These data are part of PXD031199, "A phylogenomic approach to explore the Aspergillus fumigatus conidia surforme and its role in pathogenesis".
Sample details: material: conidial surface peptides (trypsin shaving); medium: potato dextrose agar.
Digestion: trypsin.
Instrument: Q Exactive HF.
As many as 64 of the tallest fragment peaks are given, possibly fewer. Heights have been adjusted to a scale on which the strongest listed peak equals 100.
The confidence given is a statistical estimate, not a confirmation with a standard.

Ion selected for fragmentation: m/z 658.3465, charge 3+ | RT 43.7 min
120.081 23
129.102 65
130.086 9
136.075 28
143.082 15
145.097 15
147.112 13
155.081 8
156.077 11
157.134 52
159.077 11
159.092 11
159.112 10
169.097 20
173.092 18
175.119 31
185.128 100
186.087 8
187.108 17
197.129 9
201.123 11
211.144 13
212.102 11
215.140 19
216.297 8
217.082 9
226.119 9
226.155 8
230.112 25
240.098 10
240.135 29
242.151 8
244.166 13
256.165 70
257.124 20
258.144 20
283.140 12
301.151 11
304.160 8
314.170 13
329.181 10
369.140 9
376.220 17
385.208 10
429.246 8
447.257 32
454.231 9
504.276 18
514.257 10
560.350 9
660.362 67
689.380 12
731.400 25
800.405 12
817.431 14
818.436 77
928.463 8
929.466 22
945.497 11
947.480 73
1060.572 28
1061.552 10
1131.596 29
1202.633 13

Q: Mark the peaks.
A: y1-H2O 129.102, y1-NH3 130.086, y1 147.112, a2 159.112, b2-H2O 169.097, b2 187.108, b3-H2O 240.135, b3 258.144, b4 329.181, y3 376.220, y4-H2O 429.246, y4 447.257, b7 514.257, y5 560.350, y6 689.380, y7-NH3 800.405, y7 817.431, y8-NH3 928.463, y8 945.497

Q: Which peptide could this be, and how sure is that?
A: VSAAAGGASTAALQQEIATQK [99%]
Probable co-eluting peptide: IAALESAGVTVER [z=2] - y1 175.119, b2 185.128, b3 256.165, y2 304.160, y4 504.276, y6 660.362, y7 731.400, y8 818.436, y9 947.480, y11 1131.596, y12 1202.633